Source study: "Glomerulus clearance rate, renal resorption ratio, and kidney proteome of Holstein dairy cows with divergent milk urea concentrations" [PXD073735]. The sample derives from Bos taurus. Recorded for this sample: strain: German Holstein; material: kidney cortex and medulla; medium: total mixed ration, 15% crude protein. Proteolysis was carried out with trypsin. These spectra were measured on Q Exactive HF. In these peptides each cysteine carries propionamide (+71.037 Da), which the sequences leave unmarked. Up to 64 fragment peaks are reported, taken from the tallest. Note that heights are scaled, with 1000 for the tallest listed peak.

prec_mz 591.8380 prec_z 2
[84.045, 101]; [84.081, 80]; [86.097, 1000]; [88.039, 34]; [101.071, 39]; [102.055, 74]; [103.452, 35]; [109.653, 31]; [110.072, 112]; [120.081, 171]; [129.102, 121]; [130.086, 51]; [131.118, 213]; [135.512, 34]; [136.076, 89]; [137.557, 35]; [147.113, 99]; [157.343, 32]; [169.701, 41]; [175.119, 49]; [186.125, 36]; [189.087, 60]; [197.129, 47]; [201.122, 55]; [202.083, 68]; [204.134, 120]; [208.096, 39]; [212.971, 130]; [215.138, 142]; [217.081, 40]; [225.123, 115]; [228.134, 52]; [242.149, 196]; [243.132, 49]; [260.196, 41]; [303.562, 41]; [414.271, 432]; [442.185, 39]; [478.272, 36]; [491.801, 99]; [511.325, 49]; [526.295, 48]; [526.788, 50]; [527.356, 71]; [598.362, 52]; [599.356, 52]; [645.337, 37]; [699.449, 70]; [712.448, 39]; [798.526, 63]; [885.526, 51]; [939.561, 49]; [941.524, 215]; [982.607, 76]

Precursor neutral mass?
Subtract 1.00728 from the m/z and multiply the result by 2: 1181.661 Da.

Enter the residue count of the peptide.
11 residues in total.

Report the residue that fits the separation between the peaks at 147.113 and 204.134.
gap=57.021; residue=glycine (G); residue mass=57.021

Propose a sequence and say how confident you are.
LQGEDILPLGK [98%]

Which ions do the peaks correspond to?
* 84.045 = imm E-H2O
* 84.081 = imm K-NH3
* 86.097 = imm L/I
* 88.039 = imm D
* 101.071 = imm Q
* 102.055 = imm E
* 129.102 = y1-H2O+
* 130.086 = y1-NH3+
* 147.113 = y1+
* 186.125 = y2-H2O+
* 204.134 = y2+
* 225.123 = b2-NH3+
* 242.149 = b2+
* 414.271 = y4+
* 526.295 = y10-H2O++
* 526.788 = y10-NH3++
* 527.356 = y5+
* 941.524 = y9+

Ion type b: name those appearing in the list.
b2.